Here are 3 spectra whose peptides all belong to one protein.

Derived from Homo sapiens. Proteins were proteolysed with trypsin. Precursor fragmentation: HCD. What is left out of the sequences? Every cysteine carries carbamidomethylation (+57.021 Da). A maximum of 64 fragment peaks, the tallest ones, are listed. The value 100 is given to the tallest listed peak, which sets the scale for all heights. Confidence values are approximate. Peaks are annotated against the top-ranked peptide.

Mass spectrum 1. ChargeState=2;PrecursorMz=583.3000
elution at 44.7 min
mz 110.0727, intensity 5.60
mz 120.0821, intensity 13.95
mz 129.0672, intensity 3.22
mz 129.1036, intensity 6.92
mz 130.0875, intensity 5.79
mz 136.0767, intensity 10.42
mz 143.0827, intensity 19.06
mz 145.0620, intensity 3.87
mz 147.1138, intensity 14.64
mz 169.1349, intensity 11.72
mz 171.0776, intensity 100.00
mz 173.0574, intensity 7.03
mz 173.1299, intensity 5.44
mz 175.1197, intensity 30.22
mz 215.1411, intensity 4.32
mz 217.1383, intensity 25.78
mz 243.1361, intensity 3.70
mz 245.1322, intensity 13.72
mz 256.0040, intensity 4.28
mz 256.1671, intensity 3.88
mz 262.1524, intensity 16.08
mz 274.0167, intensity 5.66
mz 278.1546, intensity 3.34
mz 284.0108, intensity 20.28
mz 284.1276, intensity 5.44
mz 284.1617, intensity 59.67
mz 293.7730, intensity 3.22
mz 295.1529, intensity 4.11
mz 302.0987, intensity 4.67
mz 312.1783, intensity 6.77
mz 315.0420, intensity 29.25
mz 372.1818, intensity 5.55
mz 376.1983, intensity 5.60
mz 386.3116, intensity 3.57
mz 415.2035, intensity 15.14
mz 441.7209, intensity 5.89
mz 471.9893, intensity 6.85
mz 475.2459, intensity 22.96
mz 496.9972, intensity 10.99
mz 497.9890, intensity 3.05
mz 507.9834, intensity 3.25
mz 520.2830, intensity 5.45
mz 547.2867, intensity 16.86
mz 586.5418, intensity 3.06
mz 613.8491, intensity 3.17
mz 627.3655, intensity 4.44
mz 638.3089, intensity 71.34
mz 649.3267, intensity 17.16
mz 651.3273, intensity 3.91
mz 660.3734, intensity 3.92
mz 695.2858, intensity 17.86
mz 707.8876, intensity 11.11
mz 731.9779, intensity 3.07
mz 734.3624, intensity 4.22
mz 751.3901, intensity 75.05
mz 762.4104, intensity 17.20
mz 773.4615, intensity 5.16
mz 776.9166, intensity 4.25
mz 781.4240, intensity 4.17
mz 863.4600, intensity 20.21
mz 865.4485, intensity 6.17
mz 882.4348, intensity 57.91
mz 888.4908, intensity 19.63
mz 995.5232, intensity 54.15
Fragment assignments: 171.0776 b1, 751.3901 y5, 638.3089 y4, 284.1617 b2, 882.4348 y6, 995.5232 y7, 175.1197 y1, 217.1383 internal LM-28, 475.2459 y3, 143.0827 a1, 415.2035 b3, 245.1322 internal LM, 136.0767 Y immonium, 312.1783 y2, 441.7209 y6^2, 376.1983 y5^2, 110.0727 H immonium, 734.3624 y5-17, 295.1529 y2-17, 256.1671 a2
Possible identities:
* [Acetyl]-QLMLYYHR - secure

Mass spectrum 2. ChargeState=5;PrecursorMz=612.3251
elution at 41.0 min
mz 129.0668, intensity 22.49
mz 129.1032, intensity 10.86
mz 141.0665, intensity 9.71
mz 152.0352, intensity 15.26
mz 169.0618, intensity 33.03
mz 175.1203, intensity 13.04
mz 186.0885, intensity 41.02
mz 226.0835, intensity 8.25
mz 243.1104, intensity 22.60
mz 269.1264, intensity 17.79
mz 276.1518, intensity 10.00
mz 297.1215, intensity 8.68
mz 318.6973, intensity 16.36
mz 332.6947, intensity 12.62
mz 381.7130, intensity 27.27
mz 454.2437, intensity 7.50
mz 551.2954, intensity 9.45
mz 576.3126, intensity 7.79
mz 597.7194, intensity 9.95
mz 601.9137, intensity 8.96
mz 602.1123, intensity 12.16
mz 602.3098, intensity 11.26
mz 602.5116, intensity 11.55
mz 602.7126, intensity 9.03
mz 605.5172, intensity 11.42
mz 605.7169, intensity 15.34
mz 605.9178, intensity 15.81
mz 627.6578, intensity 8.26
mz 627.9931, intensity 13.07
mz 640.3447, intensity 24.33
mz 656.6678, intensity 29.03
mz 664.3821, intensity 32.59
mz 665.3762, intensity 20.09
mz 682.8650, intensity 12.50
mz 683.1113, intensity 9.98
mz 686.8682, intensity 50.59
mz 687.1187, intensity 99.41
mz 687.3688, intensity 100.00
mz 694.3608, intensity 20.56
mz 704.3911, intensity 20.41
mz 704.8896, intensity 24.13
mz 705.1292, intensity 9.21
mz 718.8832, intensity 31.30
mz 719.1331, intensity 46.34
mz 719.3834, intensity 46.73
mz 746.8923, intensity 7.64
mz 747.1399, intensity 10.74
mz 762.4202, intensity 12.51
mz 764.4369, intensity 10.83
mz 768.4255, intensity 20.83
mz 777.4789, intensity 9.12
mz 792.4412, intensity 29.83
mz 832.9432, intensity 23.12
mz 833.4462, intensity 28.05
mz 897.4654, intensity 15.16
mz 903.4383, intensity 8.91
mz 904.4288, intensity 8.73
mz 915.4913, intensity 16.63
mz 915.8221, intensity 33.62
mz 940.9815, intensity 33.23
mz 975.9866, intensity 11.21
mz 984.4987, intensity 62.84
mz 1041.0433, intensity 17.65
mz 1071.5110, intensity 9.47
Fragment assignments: 984.4987 y15^2, 186.0885 b2, 915.8221 y22^3 iso1, 940.9815 y14^2, 169.0618 b2-17, 664.3821 internal PAREPI, 656.6678 y15^3, 833.4462 y12^2 iso1, 640.3447 y9^2, 704.8896 y10^2 iso1, 832.9432 y12^2, 243.1104 b3, 768.4255 y11^2, 694.3608 y16^3, 704.3911 y10^2, 1041.0433 y16^2, 915.4913 y22^3, 897.4654 y13^2, 627.9931 y14^3 iso1, 175.1203 y1, 975.9866 y15-17^2, 551.2954 internal PAREP, 297.1215 b4-17, 627.6578 y14^3, 226.0835 b3-17, 576.3126 y8^2, 454.2437 internal PARE
Possible identities:
* GQGAPAREPIISSEEQKQLMLYYHRR - secure

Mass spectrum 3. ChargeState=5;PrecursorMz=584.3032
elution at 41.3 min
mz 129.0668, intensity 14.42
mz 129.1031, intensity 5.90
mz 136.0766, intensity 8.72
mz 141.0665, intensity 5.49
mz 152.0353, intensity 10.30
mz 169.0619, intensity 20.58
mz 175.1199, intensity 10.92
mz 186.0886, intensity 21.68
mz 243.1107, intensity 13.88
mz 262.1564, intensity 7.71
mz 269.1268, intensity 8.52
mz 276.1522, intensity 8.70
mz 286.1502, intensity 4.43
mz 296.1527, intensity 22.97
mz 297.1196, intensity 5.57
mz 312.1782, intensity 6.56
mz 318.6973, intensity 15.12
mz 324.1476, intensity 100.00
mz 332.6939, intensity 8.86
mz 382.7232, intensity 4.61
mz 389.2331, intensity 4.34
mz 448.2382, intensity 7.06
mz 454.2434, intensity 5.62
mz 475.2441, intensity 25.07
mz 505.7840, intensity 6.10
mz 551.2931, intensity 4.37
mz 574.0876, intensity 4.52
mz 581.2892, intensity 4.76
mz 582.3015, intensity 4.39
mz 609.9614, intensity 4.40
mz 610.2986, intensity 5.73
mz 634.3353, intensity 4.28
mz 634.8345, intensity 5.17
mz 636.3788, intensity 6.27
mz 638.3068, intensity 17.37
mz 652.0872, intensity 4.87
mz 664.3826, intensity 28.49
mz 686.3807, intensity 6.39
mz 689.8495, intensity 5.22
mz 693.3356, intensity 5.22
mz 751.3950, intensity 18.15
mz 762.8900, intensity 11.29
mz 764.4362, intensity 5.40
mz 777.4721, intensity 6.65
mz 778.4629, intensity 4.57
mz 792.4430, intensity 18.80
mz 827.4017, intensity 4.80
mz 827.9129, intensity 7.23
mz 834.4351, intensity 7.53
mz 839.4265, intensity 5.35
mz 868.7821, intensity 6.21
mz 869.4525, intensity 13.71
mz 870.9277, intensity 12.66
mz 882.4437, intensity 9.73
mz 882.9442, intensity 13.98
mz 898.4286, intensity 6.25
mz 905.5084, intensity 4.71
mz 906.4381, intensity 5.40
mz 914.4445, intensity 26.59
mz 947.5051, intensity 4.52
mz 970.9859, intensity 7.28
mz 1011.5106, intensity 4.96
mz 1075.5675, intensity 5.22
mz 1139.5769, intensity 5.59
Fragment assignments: 664.3826 internal PAREPI, 914.4445 y14^2, 475.2441 y3, 186.0886 b2, 169.0619 b2-17, 751.3950 y5, 638.3068 y4, 882.9442 y14-64^2 iso1, 243.1107 b3, 869.4525 b23^3, 870.9277 y13^2, 762.8900 y11^2, 175.1199 y1, 882.4437 y14-64^2, 136.0766 Y immonium, 834.4351 y6-64, 970.9859 y15^2, 312.1782 y2, 898.4286 y6, 868.7821 y21^3, 610.2986 y14^3 iso1, 454.2434 internal PARE, 1139.5769 y8, 297.1196 b4-17, 689.8495 y10-17^2, 1075.5675 y8-64, 634.8345 y9^2 iso1, 1011.5106 y7, 827.4017 y12^2, 609.9614 y14^3, 551.2931 internal PAREP, 634.3353 y9^2
Possible identities:
* GQGAPAREPIISSEEQKQLM[Oxidation]LYYHR - secure

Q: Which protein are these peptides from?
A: Cilia- and flagella-associated protein 298 (CFAP298, P57076).

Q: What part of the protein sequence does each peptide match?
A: GQGAPAREPIISSEEQKQLMLYYHR (224-248), GQGAPAREPIISSEEQKQLMLYYHRR (224-249), QLMLYYHR (241-248).

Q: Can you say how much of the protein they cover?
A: The covered part amounts to 26 of 290 residues (9%).